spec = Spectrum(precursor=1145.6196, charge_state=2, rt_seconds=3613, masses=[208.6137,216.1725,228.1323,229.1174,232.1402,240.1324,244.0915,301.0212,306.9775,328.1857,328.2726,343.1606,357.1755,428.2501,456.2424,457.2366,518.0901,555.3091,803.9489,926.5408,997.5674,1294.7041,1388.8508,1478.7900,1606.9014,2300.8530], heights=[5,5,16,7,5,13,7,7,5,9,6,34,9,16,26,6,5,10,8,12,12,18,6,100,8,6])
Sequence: VQDLVEKPSPAEAPSNLAVIGR
Estimated probability: 0.90
Elemental formula: C100H168N28O33
Monoisotopic mass: 2289.2329 Da
Error: -3.6 ppm
Bonds covered: 10 of 21
Protein match: UTP--glucose-1-phosphate uridylyltransferase (galU, A0A0K2GG59)
Position in protein: 186-207
Observed mass: 2289.225 Da
Matched peaks: 228.13: b2, 229.12: int. DL, 232.14: y2, 244.09: int. QD, 328.19: int. DLV, 343.16: b3, 357.18: int. QDL, 428.25: a4, 456.24: b4, 555.31: b5, 803.95: y16^2, 926.54: y9, 997.57: y10, 1294.70: y13, 1478.79: y15, 1606.90: y16

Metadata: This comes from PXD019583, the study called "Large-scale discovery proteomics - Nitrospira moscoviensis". The sample was obtained from Nitrospira moscoviensis. Recorded for this sample: run type: fraction series; strain: M-1; genome: NZ_CP011801.1; material: cells; medium: NOB mineral salts medium with nitrite; setting: membrane bioreactor, steady state; extract: soluble protein fraction, high pH reversed-phase fractionated; fraction: high pH fraction 5. The protease used was trypsin. Instrument for these spectra: Q Exactive.